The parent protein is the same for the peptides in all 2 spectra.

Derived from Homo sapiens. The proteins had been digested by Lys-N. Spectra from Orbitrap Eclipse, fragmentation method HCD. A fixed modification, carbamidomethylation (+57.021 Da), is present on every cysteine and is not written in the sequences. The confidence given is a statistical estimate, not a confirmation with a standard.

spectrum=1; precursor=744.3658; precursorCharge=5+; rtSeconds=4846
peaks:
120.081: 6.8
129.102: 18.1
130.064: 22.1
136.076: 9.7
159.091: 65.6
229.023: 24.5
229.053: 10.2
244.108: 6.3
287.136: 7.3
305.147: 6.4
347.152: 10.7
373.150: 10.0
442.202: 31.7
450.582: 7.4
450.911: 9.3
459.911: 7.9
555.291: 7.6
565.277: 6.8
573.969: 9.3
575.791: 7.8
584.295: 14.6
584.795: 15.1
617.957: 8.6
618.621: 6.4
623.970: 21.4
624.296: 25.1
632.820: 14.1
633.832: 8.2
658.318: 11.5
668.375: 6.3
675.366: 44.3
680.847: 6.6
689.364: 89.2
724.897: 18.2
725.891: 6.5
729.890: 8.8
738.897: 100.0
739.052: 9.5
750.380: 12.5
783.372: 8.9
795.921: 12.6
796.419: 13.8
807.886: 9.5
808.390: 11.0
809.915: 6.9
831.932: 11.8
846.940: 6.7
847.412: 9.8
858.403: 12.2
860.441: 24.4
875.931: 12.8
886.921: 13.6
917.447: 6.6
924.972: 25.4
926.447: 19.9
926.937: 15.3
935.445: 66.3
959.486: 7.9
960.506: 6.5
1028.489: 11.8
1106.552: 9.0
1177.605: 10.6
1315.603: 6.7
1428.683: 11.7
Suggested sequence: KSGTRVDHQTGPIVWGEPGTN(deam)GQHAFYQLIHQGT, 0.95
Assigned peaks:
| m/z | ion |
|---|---|
| 120.08 | immonium F |
| 136.08 | immonium Y |
| 159.09 | immonium W |
| 244.11 | internal-WG |
| 287.14 | y3-H2O |
| 305.15 | y3 |
| 373.15 | internal-WGE |
| 442.20 | y4 |
| 459.91 | b13³⁺ |
| 555.29 | y5 |
| 573.97 | b16³⁺ |
| 575.79 | b11-NH3²⁺ |
| 584.30 | b11²⁺ |
| 584.80 | b11²⁺ M+1 |
| 623.97 | y17³⁺ |
| 632.82 | b12²⁺ |
| 668.38 | y6 |
| 680.85 | b13-NH3²⁺ |
| 689.36 | b13²⁺ |
| 729.89 | b14-H2O²⁺ |
| 738.90 | b14²⁺ |
| 750.38 | y13²⁺ |
| 796.42 | y7 |
| 807.89 | y14²⁺ |
| 808.39 | y14²⁺ M+1 |
| 831.93 | b15²⁺ |
| 858.40 | y15²⁺ |
| 860.44 | b16²⁺ |
| 886.92 | y16²⁺ |
| 924.97 | b17²⁺ |
| 926.45 | y17-H2O²⁺ |
| 926.94 | y17-NH3²⁺ |
| 935.45 | y17²⁺ |
| 959.49 | y8 |
| 1028.49 | y19²⁺ |
| 1106.55 | y9 |
| 1177.61 | y10 |

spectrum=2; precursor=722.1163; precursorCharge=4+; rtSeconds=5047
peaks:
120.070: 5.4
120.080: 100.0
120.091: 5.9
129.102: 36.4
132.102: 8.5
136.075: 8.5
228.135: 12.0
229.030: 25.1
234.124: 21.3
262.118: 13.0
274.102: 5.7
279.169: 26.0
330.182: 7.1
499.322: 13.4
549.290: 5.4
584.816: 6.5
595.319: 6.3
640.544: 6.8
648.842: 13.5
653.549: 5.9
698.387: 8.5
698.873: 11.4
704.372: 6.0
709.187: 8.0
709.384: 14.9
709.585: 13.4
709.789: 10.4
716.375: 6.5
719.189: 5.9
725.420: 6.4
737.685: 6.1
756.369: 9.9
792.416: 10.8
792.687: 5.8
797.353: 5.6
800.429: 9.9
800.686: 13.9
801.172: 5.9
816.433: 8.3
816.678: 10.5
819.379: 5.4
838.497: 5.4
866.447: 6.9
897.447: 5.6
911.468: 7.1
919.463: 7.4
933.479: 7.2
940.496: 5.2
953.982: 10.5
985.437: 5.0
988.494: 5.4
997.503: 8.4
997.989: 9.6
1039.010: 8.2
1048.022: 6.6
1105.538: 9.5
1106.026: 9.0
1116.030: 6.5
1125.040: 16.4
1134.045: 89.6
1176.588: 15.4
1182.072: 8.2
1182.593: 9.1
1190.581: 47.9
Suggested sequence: KKIEPELDGSAQVTSHDASTN(deam)GLINFI, 0.90
Assigned peaks:
| m/z | ion |
|---|---|
| 120.08 | immonium F |
| 129.10 | b2²⁺ |
| 132.10 | y1 |
| 228.14 | internal-QV |
| 234.12 | internal-NF-CO |
| 262.12 | internal-NF |
| 274.10 | internal-DAS |
| 279.17 | y2 |
| 499.32 | b4 |
| 549.29 | b10²⁺ |
| 584.82 | b11²⁺ |
| 648.84 | b12²⁺ |
| 698.39 | b13²⁺ |
| 725.42 | b6 |
| 756.37 | b22³⁺ |
| 792.42 | b15²⁺ |
| 838.50 | b7 |
| 953.98 | b18²⁺ |
| 988.49 | b19-H2O²⁺ |
| 997.50 | b19²⁺ |
| 1039.01 | b20-H2O²⁺ |
| 1048.02 | b20²⁺ |
| 1105.54 | b21²⁺ |
| 1125.04 | b22-H2O²⁺ |
| 1134.05 | b22²⁺ |
| 1182.07 | b23-NH3²⁺ |
| 1190.58 | b23²⁺ |

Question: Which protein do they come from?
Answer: Glucose-6-phosphate isomerase (GPI, P06744).

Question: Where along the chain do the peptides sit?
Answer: KSGTRVDHQTGPIVWGEPGTNGQHAFYQLIHQGT (366-399), KKIEPELDGSAQVTSHDASTNGLINFI (523-549).

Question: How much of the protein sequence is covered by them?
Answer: The peptides cover 61 of the 558 residues, i.e. 11%.